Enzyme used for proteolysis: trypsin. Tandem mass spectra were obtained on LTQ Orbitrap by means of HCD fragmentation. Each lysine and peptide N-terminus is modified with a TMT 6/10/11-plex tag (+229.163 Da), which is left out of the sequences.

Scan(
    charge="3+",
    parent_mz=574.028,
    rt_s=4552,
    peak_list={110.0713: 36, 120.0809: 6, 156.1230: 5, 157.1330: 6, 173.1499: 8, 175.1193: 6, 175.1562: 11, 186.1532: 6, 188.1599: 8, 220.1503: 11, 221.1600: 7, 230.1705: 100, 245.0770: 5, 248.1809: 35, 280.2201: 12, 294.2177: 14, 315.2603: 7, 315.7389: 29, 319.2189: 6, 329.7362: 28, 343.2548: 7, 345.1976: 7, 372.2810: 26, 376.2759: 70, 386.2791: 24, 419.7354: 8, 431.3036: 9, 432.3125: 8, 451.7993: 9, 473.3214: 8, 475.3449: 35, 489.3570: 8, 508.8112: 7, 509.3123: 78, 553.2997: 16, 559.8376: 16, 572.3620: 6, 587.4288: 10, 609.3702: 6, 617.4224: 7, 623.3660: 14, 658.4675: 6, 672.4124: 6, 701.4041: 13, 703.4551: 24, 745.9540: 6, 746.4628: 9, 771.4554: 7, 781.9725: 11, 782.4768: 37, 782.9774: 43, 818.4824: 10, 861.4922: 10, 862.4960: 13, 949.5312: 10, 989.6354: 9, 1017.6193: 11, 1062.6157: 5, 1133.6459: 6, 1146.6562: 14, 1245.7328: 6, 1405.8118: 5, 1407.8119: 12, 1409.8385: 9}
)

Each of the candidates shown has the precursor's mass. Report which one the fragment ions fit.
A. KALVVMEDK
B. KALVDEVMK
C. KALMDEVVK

C
How many b and y ions match? 9 for A, 9 for B and 18 for C.

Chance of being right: 0.99
Peak annotations:
ion	m/z
whole tag	230.17
b1++	294.22
b2++	329.74
y1	376.28
b3++	386.28
b4++	451.80
y2	475.34
b5++	509.31
b1	587.43
b7++	623.37
b2	658.47
y4	703.46
y5	818.48
y6	949.53
b5	1017.62
y7	1062.62
y8	1133.65
b6	1146.66
b7	1245.73